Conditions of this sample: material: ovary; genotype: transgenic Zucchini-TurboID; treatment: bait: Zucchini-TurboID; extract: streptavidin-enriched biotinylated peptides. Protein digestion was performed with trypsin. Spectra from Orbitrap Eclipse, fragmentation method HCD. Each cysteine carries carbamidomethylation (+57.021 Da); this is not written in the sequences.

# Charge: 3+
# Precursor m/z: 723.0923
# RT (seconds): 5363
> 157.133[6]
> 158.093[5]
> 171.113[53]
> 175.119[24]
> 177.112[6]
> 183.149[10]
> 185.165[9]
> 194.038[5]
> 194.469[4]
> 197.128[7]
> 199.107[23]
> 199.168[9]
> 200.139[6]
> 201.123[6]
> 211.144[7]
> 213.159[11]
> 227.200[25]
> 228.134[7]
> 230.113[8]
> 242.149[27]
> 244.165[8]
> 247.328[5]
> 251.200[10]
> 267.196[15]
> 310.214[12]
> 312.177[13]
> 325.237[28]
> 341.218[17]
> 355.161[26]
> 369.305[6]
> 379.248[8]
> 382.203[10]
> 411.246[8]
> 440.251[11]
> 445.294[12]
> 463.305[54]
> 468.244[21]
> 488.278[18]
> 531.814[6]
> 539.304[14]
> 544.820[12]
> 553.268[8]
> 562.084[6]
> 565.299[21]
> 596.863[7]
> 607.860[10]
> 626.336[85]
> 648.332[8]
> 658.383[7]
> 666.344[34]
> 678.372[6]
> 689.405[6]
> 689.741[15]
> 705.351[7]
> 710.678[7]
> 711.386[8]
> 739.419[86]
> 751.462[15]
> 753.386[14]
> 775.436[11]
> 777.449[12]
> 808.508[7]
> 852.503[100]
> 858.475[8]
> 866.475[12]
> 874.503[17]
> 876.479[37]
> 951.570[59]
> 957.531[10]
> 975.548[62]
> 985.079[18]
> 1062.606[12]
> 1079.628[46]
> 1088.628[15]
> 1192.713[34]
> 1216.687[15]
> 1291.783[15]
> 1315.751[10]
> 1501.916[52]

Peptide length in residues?
19 residues.

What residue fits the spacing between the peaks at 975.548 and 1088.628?
The distance between the peaks is 113.080, which fits the residue mass of leucine or isoleucine (L/I), 113.084.

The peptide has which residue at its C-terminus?
Residue: arginine (R).

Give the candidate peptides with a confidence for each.
TPPEQLPIVLQVLLSQVHR 95%

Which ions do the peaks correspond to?
158.093 y(1)-NH3, 171.113 a(2), 175.119 y(1), 183.149 int(LP-CO), 185.165 int(IV-CO), 199.107 b(2), 200.139 int(QV-CO), 201.123 int(LS), 211.144 int(LP), 213.159 int(IV), 228.134 int(QV), 242.149 int(QL), 310.214 int(PIV), 312.177 y(2), 341.218 int(VLQ), 355.161 int(PEQ), 411.246 y(3), 468.244 int(PEQL), 539.304 y(4), 565.299 int(PPEQL), 596.863 y(10)^2+, 626.336 y(5), 648.332 b(6)-H2O, 666.344 b(6), 689.405 y(18)^3+, 689.741 y(18)^3+ M+1, 739.419 y(6), 751.462 y(13)^2+, 852.503 y(7), 858.475 b(8)-H2O, 876.479 b(8), 951.570 y(8), 957.531 b(9)-H2O, 975.548 b(9), 985.079 y(17)^2+, 1062.606 y(9)-NH3, 1079.628 y(9), 1088.628 b(10), 1192.713 y(10), 1216.687 b(11), 1291.783 y(11), 1315.751 b(12), 1501.916 y(13)